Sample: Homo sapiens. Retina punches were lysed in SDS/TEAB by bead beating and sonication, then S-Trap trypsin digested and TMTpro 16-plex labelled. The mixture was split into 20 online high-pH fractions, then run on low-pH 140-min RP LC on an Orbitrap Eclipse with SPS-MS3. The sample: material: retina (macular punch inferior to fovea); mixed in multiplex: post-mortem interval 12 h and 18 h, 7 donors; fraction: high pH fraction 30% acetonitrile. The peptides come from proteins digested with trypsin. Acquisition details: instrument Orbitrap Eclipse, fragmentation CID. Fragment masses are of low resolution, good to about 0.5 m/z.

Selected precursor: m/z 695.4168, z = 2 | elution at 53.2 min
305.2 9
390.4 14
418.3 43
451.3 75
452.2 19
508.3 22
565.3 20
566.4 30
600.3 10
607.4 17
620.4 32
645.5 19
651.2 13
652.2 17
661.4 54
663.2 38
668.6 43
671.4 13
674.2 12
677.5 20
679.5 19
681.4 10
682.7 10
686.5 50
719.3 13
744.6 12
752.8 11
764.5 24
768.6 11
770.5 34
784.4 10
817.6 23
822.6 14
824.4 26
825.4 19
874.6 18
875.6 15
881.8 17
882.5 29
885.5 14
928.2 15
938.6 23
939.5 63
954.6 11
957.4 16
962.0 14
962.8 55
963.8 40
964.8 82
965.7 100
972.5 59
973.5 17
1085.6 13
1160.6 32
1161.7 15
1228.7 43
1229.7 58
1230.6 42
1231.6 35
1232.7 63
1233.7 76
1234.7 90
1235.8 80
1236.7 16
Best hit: unassigned